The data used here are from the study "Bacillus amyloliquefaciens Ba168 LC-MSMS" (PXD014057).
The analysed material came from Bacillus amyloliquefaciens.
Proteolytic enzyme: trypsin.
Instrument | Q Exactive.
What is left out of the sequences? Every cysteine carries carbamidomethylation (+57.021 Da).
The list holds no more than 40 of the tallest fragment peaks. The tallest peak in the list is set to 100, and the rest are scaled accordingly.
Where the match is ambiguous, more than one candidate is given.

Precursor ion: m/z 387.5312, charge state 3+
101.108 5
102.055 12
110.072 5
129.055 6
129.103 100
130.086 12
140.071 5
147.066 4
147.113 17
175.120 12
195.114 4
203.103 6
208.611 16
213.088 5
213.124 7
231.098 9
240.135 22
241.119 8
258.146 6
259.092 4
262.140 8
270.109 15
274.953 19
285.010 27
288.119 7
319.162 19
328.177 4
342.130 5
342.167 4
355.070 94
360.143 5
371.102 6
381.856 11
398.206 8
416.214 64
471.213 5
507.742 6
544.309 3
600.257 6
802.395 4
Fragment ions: 147.113 [y1] | 262.140 [y2] | 319.162 [y3] | 416.214 [y4] | 208.611 [y4^2] | 544.309 [y5] | 802.395 [y7] | 258.146 [b2] | 507.742 [b9^2] | 129.103 [y1-H2O] | 130.086 [y1-NH3] | 398.206 [y4-H2O] | 328.177 [y6-H2O^2] | 240.135 [b2-H2O] | 241.119 [b2-NH3] | 342.167 [b3-NH3] | 471.213 [b4-NH3] | 600.257 [b5-NH3] | 101.108 [a1] | 381.856 [precursor-NH3^3] | 270.109 [internal PGD] | 342.130 [internal ETE-H2O] | 360.143 [internal ETE] | 102.055 [imm(E)]
Match: KETEEKPGDK, confident, 99%
Chemical formula: C48H81N13O20
Bonds covered: 7 of 9
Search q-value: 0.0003
Order taken from the database: K1-E2